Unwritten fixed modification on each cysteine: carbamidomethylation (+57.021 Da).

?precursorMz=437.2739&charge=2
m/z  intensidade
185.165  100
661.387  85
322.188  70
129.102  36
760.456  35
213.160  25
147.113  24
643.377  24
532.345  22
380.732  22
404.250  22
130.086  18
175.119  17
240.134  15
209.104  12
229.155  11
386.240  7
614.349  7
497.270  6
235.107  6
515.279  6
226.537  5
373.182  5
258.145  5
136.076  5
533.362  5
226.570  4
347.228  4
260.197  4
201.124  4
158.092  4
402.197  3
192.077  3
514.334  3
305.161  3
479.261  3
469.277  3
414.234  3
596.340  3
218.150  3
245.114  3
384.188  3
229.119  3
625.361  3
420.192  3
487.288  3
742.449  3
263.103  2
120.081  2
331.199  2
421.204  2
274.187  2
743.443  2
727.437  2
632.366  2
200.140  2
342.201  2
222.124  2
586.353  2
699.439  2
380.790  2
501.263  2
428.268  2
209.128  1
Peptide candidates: {"LVEKGSLK": "99%"}
Chemical formula: C39H72N10O12 | Share of listed intensity explained: 70% | Backbone bonds with an ion: 7 of 7 | Taxon: Fervidobacterium pennivorans | Observed mass: 872.533 Da
Explained peaks: 129.102 = y1-H2O | 130.086 = y1-NH3 | 147.113 = y1 | 185.165 = a2 | 201.124 = SL internal | 213.160 = b2 | 229.119 = VE internal | 240.134 = EK-H2O internal | 258.145 = EK internal | 260.197 = y2 | 331.199 = y6 2+ | 342.201 = b3 | 347.228 = y3 | 380.732 = y7 2+ | 386.240 = y4-H2O | 402.197 = EKGS internal | 404.250 = y4 | 414.234 = VEKG internal | 428.268 = precursor-H2O 2+ | 514.334 = y5-H2O | 532.345 = y5 | 586.353 = a6 | 596.340 = b6-H2O | 614.349 = b6 | 643.377 = y6-H2O | 661.387 = y6 | 699.439 = a7 | 727.437 = b7 | 742.449 = y7-H2O | 760.456 = y7

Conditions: The sample under study is from Fervidobacterium pennivorans DSM 9078. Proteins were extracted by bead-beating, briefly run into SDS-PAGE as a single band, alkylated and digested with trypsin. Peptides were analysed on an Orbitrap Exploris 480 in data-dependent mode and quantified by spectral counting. Recorded for this sample: strain: DSM 9078; genome: CP003260. Digestion: trypsin. For these measurements the instrument was Orbitrap Exploris 480.